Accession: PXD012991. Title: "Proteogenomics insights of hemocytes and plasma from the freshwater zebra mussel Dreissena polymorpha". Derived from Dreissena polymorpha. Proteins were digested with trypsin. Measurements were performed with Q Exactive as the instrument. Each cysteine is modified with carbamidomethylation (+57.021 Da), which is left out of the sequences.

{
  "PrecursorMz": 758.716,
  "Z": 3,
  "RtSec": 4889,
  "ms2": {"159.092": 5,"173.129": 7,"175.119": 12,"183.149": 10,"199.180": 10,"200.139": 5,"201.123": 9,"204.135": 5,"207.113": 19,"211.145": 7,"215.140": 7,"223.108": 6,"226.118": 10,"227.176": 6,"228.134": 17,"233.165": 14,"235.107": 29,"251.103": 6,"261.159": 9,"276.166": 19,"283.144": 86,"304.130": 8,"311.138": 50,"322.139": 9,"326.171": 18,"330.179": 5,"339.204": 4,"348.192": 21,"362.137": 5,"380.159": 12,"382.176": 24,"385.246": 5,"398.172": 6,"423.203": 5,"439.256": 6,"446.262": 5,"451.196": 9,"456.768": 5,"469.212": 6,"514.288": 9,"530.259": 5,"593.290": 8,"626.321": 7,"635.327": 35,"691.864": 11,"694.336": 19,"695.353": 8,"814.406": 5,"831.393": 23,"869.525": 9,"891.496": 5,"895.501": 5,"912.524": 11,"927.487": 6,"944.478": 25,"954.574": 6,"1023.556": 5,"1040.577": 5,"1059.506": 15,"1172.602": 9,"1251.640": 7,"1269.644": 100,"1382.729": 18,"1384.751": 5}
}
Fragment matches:
* 175.119 = y1 +R
* 276.166 = y2 +T
* 593.290 = y5 +STE
* 694.336 = y6 +T
* 831.393 = y7 +H
* 944.478 = y8 +L
* 1059.506 = y9 +D
* 530.259 = y9^2
* 1269.644 = y11 +PL
* 635.327 = y11^2
* 1382.729 = y12 +L
* 691.864 = y12^2
* 311.138 = b2 +YF
* 382.176 = b3 +A
* 1251.640 = y11-H2O
* 626.321 = y11-H2O^2
* 283.144 = a2
* 183.149 = LP-CO internal
* 199.180 = IL-CO internal
* 207.113 = AY-CO internal
* 211.145 = LP internal
* 223.108 = YS-CO internal
* 227.176 = IL internal
* 233.165 = FI-CO internal
* 235.107 = AY internal
* 251.103 = YS internal
* 261.159 = FI internal
* 304.130 = AYS-H2O internal
* 322.139 = AYS internal
* 326.171 = PLD internal
* 330.179 = SFI-H2O internal
* 348.192 = SFI internal
* 380.159 = YSF-H2O internal
* 398.172 = YSF internal
* 439.256 = LPLD internal
Likeliest peptide: YFAYSFILPLDLHTSTETR [0.99]
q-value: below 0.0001 | Protein: Glycerophosphocholine phosphodiesterase GPCPD1 (DPMN_111491, A0A9D4KDZ0) | Position in protein: 263-281 | Precursor neutral mass: 2273.126 Da | Residues whose order the peaks leave open: Y1-F2, Y4-I7, P9-L10, S15-E17